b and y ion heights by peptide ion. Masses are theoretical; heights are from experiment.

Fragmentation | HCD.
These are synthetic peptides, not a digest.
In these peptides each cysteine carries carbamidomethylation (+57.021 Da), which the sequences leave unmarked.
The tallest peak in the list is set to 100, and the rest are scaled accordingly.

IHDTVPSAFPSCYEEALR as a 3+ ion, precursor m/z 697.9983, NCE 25
175.119 1 y1
251.150 2 b2
359.240 1 y3
411.211 6 b8^2
484.745 2 b9^2
488.283 4 y4
562.756 100 y9^2
566.293 21 b5
617.325 4 y5
636.290 18 y10^2
750.378 1 b7
763.851 8 y13^2
780.389 9 y6
821.415 35 b8
940.419 10 y7
968.484 32 b9
1027.451 16 y8
1124.504 67 y9

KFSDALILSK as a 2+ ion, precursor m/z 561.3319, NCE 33
147.113 28 y1
234.145 83 y2
276.171 17 b2
347.229 56 y3
363.203 4 b3
460.313 29 y4
478.230 9 b4
488.279 1 b9^2
549.267 8 b5
573.397 10 y5
644.434 18 y6
662.351 48 b6
759.461 15 y7
775.435 54 b7
846.493 100 y8
888.519 17 b8
975.551 11 b9
993.562 84 y9

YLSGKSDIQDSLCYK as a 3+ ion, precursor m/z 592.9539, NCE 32
147.113 15 y1
277.155 36 b2
310.176 32 y2
335.665 1 y5^2
364.187 3 b3
376.185 1 b7^2
457.208 7 y7^2
470.207 41 y3
549.303 1 b5
583.291 14 y4
636.335 1 b6
670.323 38 y5
678.827 15 y11^2
707.338 11 y12^2
734.343 3 b13^2
750.854 89 y13^2
751.362 100 b7
785.350 48 y6
807.396 17 y14^2
864.446 6 b8
913.408 26 y7
1026.492 14 y8
1141.519 12 y9
1194.564 1 b11
1228.551 30 y10

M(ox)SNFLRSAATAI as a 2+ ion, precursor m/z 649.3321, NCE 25
132.102 30 y1
203.139 73 y2
235.075 29 b2
304.187 25 y3
349.118 11 b3
375.224 8 y4
383.189 1 b6^2
426.705 5 b7^2
446.261 1 y5
462.224 35 b8^2
496.186 16 b4
497.742 71 b9^2
548.266 100 b10^2
583.785 32 b11^2
609.270 5 b5
689.394 14 y7
765.371 9 b6
802.478 13 y8
852.403 4 b7
923.440 22 b8
949.547 11 y9
994.477 54 b9
1063.589 13 y10
1095.525 45 b10
1150.621 4 y11
1166.562 26 b11

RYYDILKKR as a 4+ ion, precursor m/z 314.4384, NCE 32
175.119 100 y1
272.700 9 y4^2
303.214 34 y2
320.172 42 b2
329.242 5 y5^2
386.756 4 y6^2
431.309 35 y3
483.235 5 b3
544.393 49 y4
598.262 5 b4
772.504 5 y6

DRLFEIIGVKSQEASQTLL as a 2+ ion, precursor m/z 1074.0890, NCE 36
132.102 3 y1
245.186 9 y2
272.135 10 b2
385.219 12 b3
532.288 12 b4
629.861 7 b11^2
661.330 76 b5
693.891 8 b12^2
758.412 16 b13^2
774.414 62 b6
793.930 10 b14^2
837.446 10 b15^2
887.499 100 b7
901.476 16 b16^2
944.520 47 b8
1008.542 7 b18^2
1016.576 24 y18^2
1043.588 99 b9
1104.589 6 y10
1171.683 47 b10
1258.715 7 b11
1386.774 6 b12
1515.817 7 b13

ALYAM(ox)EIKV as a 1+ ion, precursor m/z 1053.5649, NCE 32
185.128 16 b2
246.181 43 y2
348.192 89 b3
359.265 27 y3
419.229 68 b4
488.308 26 y4
566.264 40 b5
635.343 25 y5
695.307 100 b6
706.380 18 y6
808.391 27 b7
869.444 11 y7

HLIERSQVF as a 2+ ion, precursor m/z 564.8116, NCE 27
166.086 5 y1
247.142 1 b4^2
251.150 59 b2
265.155 3 y2
364.234 6 b3
432.738 22 b7^2
482.272 48 b8^2
493.277 2 b4
636.346 4 y5
649.378 1 b5
736.410 1 b6
765.389 16 y6
864.469 6 b7
878.473 100 y7
963.537 4 b8
991.557 42 y8

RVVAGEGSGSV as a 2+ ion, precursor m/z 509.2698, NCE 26
118.086 35 y1
205.118 48 y2
256.177 4 b2
262.140 12 y3
306.677 4 b6^2
335.188 8 b7^2
349.172 6 y4
355.245 27 b3
378.704 13 b8^2
406.193 10 y5
407.214 10 b9^2
426.282 21 b4
450.730 28 b10^2
483.304 10 b5
535.236 2 y6
592.257 4 y7
612.346 47 b6
663.294 8 y8
669.368 37 b7
756.400 57 b8
762.363 2 y9
813.421 100 b9
900.453 72 b10

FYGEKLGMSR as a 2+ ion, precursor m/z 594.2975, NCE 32
175.119 18 y1
262.151 4 y2
311.139 19 b2
346.200 10 y6^2
368.160 13 b3
393.191 4 y3
410.721 3 y7^2
439.232 34 y8^2
450.213 44 y4
497.203 5 b4
520.763 56 y9^2
563.297 50 y5
625.298 2 b5
691.392 35 y6
738.382 5 b6
820.435 9 y7
877.456 100 y8
926.444 2 b8
1013.476 3 b9
1040.519 11 y9

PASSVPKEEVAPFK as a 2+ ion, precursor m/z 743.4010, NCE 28
147.113 7 y1
169.097 14 b2
256.129 23 b3
294.181 5 y2
343.161 21 b4
391.234 40 y3
442.230 24 b5
462.271 10 y4
522.790 9 y9^2
561.340 4 y5
596.814 3 b12^2
615.840 3 y11^2
659.356 24 y12^2
670.348 5 b13^2
690.382 4 y6
694.875 10 y13^2
819.425 3 y7
925.463 4 b9
947.520 3 y8
1024.531 4 b10
1044.572 100 y9
1095.568 21 b11
1143.641 4 y10
1192.621 2 b12
1230.673 4 y11
1317.705 7 y12
1339.689 3 b13
1388.742 2 y13